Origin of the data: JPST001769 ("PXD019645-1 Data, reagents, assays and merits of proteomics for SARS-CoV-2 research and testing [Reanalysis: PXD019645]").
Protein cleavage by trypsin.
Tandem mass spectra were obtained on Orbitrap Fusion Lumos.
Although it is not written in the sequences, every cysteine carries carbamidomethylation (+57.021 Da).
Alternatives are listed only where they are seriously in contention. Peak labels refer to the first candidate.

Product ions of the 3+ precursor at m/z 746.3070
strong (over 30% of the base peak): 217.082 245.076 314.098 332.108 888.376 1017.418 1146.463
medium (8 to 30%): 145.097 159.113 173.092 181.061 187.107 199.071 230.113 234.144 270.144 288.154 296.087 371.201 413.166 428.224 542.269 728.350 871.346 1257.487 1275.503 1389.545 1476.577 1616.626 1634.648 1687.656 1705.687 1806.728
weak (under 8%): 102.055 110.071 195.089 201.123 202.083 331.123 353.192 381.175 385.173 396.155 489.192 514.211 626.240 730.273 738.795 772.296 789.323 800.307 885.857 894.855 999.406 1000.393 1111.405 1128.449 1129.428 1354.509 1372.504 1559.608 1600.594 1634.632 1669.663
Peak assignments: imm(E) at 102.06, imm(H) at 110.07, TA-CO internal at 145.10, SV-CO internal at 159.11, TA internal at 173.09, SV internal at 187.11, GH internal at 195.09, VT internal at 201.12, SN internal at 202.08, a2 at 217.08, TAG internal at 230.11, y2 at 234.14, b2 at 245.08, SVT-H2O internal at 270.14, SVT internal at 288.15, b3-H2O at 314.10, SNE internal at 331.12, b3 at 332.11, y3-H2O at 353.19, y3 at 371.20, b4-H2O at 413.17, y4 at 428.22, b5-H2O at 514.21, y5 at 542.27, y6 at 728.35, y12-NH3 2+ at 730.27, y12 2+ at 738.80, y13 2+ at 789.32, y7-NH3 at 871.35, y7 at 888.38, y8-H2O at 999.41, y8-NH3 at 1000.39, y8 at 1017.42, y9-H2O at 1128.45, y9-NH3 at 1129.43, y9 at 1146.46, y10-H2O at 1257.49, y10 at 1275.50, y11 at 1389.55, y12 at 1476.58, y13-H2O at 1559.61, y14-H2O at 1616.63, y14 at 1634.65, y15 at 1705.69, y16 at 1806.73
Putative IDs:
1) DESVTAGTSNEEECWNGHSK: 99%
Elemental formula: C89H133N27O39S; Calculated monoisotopic mass: 2235.8975 Da; Error: +0.8 ppm; Share of listed intensity explained: 87%; Backbone bonds with an ion: 17 of 19; Measured neutral mass: 2235.899 Da; Order not shown by the fragments: D1-E2, S19-K20